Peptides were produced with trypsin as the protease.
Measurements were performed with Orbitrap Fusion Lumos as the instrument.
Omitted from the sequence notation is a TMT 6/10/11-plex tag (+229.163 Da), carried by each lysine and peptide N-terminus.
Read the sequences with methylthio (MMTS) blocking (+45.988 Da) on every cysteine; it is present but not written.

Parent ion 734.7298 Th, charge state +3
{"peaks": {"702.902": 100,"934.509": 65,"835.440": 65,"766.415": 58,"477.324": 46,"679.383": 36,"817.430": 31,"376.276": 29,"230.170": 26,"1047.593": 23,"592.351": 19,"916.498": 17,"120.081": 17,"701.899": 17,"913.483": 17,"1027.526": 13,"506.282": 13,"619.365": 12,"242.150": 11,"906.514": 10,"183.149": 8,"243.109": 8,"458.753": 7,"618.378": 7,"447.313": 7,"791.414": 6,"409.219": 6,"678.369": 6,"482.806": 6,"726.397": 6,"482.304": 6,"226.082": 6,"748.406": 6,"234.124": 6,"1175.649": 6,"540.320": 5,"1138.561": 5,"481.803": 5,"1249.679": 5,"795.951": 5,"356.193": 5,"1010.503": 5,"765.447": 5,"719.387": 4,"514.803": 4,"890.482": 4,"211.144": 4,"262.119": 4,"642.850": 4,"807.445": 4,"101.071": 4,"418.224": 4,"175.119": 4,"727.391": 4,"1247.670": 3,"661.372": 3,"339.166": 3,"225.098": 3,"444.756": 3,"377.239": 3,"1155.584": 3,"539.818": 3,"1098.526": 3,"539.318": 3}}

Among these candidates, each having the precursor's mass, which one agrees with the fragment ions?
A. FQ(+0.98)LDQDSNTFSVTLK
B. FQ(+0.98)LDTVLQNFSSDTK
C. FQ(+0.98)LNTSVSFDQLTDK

B - FQ(+0.98)LDTVLQNFSSDTK. How many b and y ions match? 5 for A, 15 for B and 6 for C.

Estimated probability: 0.99
Assignments:
  376.276 y1
  477.324 y2
  592.351 y3
  679.383 y4
  766.415 y5
  913.483 y6
  1027.526 y7
  1155.584 y8
  377.239 b1
  506.282 b2
  619.365 b3
  835.440 b5
  934.509 b6
  1047.593 b7
  1175.649 b8
  661.372 y4-H2O
  748.406 y5-H2O
  1010.503 y7-NH3
  1138.561 y8-NH3
  817.430 b5-H2O
  916.498 b6-H2O
  807.445 a5
  906.514 a6
  234.124 internal NF-CO
  242.150 internal LQ
  243.109 internal QN
  262.119 internal NF
  356.193 internal LQN
  101.071 immonium Q
  120.081 immonium F
  230.170 intact tag